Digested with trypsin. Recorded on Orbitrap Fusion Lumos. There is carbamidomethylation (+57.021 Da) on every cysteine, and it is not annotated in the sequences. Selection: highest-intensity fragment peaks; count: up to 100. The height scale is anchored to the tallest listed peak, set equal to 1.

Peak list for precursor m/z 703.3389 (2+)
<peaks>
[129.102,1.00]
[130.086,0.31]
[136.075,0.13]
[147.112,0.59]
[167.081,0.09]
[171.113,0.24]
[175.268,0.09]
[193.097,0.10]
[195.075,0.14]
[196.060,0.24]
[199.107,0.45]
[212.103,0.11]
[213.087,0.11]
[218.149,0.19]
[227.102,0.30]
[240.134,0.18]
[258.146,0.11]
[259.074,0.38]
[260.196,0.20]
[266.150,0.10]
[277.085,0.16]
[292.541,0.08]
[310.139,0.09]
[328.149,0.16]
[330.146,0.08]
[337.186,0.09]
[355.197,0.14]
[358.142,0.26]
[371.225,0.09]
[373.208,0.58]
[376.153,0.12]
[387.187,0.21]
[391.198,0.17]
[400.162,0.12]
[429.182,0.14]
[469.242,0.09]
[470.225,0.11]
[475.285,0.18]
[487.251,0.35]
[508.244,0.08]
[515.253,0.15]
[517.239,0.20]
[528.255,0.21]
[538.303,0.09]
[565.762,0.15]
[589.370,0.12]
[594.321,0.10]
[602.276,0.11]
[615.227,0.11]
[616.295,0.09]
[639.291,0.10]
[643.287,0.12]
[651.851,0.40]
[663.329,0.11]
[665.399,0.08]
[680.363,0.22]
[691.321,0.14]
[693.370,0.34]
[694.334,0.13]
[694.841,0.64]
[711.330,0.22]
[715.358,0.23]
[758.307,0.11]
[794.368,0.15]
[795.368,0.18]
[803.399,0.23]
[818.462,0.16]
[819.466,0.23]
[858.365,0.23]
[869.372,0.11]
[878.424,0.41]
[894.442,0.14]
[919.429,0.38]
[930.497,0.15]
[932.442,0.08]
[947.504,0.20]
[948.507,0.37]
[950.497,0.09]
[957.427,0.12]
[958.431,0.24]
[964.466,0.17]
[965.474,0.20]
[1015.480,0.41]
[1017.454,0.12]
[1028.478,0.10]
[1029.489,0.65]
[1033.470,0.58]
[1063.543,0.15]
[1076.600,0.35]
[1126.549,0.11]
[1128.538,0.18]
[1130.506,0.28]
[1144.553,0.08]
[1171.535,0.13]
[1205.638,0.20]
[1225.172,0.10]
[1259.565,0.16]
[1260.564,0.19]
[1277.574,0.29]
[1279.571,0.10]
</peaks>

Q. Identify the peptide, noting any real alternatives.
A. KFDHYLDNPEK (0.99)

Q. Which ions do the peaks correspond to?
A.
147.112 y1+
373.208 y3+
487.251 y4+
602.276 y5+
715.358 y6+
878.424 y7+
1015.480 y8+
508.244 y8++
1277.574 y10+
639.291 y10++
391.198 b3+
528.255 b4+
691.321 b5+
919.429 b7+
1033.470 b8+
517.239 b8++
565.762 b9++
1259.565 b10+
129.102 y1-H2O+
130.086 y1-NH3+
258.146 y2-H2O+
355.197 y3-H2O+
469.242 y4-H2O+
470.225 y4-NH3+
694.334 prec-H2O++
400.162 internal FDH
136.075 imm(Y)
1260.564 b10+ M+1
Further peaks fit a co-eluting peptide: TPEKETELSQLK, charge 2, m/z 701.87; its peaks: b2+ 199.107, y2+ 260.196, b3+ 328.149, y4+ 475.285, y7+ 818.462, y8+ 947.504